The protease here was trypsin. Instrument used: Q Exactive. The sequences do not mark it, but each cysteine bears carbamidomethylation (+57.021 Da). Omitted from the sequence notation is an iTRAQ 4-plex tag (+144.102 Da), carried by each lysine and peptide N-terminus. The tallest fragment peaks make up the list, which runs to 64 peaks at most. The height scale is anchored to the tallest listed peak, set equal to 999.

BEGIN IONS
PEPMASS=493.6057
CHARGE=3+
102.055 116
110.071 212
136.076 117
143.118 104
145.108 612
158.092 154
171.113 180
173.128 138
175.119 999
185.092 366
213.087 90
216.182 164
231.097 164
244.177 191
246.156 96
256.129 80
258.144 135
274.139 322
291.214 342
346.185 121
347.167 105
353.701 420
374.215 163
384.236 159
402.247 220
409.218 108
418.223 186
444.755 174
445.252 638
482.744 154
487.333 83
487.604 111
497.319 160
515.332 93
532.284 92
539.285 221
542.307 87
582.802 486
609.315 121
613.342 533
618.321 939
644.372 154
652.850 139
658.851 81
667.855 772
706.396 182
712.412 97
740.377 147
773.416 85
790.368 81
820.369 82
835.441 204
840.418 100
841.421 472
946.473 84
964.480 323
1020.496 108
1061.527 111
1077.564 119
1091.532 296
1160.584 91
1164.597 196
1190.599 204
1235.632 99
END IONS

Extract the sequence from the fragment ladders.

Neutral precursor mass: 1477.795 Da, from m/z 493.6057 at charge 3+.

Here is the y series, read from the C-terminus and starting from water plus a proton (19.018):
y1 175.119: +156.101 = R
y3 347.167: +172.048 = a gap consistent with D + G
y5 706.396: +359.229 = a gap consistent with K(+144.10) + S
y6 835.441: +129.045 = E
y7 964.480: +129.039 = E
y8 1077.564: +113.084 = L/I
y9 1164.597: +87.033 = S
y10 1235.632: +71.035 = A
Step from the final y ion to the whole peptide (MH+): 243.17 = V with the terminal +144.10

With a proton (1.007) as the starting point, the b ladder from the N-terminus reads:
b1 244.177: +243.170 = V with the terminal +144.10
b3 402.247: +158.070 = a gap consistent with A + S, or G + T
b4 515.332: +113.085 = L/I
b5 644.372: +129.040 = E
b6 773.416: +129.044 = E

These steps get as far as VASLEE[gap 359.229][gap 172.048]R, leaving the gaps open. L = Leu or Ile.

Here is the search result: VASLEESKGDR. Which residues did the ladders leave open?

- SK[+144.1021]: calculated 359.229, observed 359.229
- GD: calculated 172.048, observed 172.048
The peptide's calculated mass is 1477.798 Da.

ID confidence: very high
Ion assignments: immonium E = 102.055, intact tag = 145.108, y1-NH3 = 158.092, y1 = 175.119, a1 = 216.182, b1 = 244.177, y3 = 347.167, y5++ = 353.701, b3-H2O = 384.236, b3 = 402.247, y6-H2O++ = 409.218, y6++ = 418.223, internal KGD = 445.252, y7++ = 482.744, a4 = 487.333, precursor-H2O+++ = 487.604, b4-H2O = 497.319, b4 = 515.332, internal SKGD = 532.284, y8++ = 539.285, y9++ = 582.802, y10-H2O++ = 609.315, y10++ = 618.321, b5 = 644.372, b10++ = 652.850, y5 = 706.396, b6 = 773.416, y6 = 835.441, y7-H2O = 946.473, y7 = 964.480, y8 = 1077.564, y9 = 1164.597, y10 = 1235.632